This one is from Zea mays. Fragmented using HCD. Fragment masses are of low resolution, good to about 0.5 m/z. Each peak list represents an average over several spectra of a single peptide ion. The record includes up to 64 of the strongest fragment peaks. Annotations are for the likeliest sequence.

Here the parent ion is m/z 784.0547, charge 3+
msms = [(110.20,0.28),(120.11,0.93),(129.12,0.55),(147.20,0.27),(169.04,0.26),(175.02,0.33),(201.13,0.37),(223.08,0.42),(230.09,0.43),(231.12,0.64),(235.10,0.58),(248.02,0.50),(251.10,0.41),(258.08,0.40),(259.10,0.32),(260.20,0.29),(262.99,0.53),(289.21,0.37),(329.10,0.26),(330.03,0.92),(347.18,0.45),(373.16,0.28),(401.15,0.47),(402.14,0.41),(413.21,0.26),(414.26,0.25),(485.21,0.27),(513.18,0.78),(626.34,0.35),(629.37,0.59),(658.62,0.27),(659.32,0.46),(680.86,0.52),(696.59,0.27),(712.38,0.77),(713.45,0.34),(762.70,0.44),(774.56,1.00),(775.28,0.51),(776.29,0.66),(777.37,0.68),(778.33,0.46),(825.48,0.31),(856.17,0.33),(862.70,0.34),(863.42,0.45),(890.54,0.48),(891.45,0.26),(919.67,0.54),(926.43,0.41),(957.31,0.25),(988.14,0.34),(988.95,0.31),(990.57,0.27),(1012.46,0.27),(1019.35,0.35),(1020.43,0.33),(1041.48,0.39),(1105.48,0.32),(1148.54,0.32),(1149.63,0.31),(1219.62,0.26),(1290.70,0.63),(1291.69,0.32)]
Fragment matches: y1 +R at 175.02 | y2 +N at 289.21 | y5 +NIL at 629.37 | y6 +M[Oxidation] at 776.29 | y8 +TI at 990.57 | y9 +D at 1105.48 | y14++ at 863.42 | y15++ +I at 919.67 | y16++ +H at 988.14 | y16+++ at 659.32 | y17+++ +L at 696.59 | b2 +DF at 262.99 | b4 +LH at 513.18 | b5 +I at 626.34 | b11++ at 680.86 | a2 at 235.10 | a4 at 485.21 | H immonium at 110.20 | F immonium at 120.11
Call: DFLHINDFDKDTIM[Oxidation]NILNR [confident, 99%]